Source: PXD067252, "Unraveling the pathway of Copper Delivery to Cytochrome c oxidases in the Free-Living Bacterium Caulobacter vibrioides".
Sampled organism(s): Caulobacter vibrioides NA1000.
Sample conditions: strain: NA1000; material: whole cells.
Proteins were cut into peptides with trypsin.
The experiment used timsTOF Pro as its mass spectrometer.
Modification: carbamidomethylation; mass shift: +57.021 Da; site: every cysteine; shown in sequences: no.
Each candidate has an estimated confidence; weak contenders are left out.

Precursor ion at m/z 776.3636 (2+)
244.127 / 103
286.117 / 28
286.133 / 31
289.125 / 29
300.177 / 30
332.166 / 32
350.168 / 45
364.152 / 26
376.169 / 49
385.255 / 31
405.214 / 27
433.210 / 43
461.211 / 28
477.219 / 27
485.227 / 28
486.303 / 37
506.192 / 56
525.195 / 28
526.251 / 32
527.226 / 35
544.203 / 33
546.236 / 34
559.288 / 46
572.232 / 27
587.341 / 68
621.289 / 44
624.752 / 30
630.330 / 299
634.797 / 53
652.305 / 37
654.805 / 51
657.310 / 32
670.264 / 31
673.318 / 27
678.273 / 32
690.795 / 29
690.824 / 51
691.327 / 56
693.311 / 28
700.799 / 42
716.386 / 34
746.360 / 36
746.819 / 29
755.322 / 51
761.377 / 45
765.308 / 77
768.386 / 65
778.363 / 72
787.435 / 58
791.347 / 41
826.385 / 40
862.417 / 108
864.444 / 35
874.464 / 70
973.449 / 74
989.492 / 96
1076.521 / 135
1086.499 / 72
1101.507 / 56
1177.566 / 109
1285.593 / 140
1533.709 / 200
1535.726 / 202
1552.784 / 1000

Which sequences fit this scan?
TAAMTSDSAETTPLR - probable

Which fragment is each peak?
244.13 b3 | 385.26 y3 | 486.30 y4 | 587.34 y5 | 654.81 y12++ | 678.27 b7 | 716.39 y6 | 765.31 b8 | 787.44 y7 | 874.46 y8 | 989.49 y9 | 1076.52 y10 | 1177.57 y11

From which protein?
Protoheme IX farnesyltransferase (coxE, A0A0H3CDA3), residues 4 to 18.

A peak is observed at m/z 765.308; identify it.
Peak at m/z 765.308, assigned b8: the first 8 residues (TAAMTSDS), charge 1+.

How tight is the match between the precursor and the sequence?
Calculation gives m/z 776.3696, hence an error of -7.7 ppm.

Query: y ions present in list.
y3, y4, y5, y6, y7, y8, y9, y10, y11 and y12.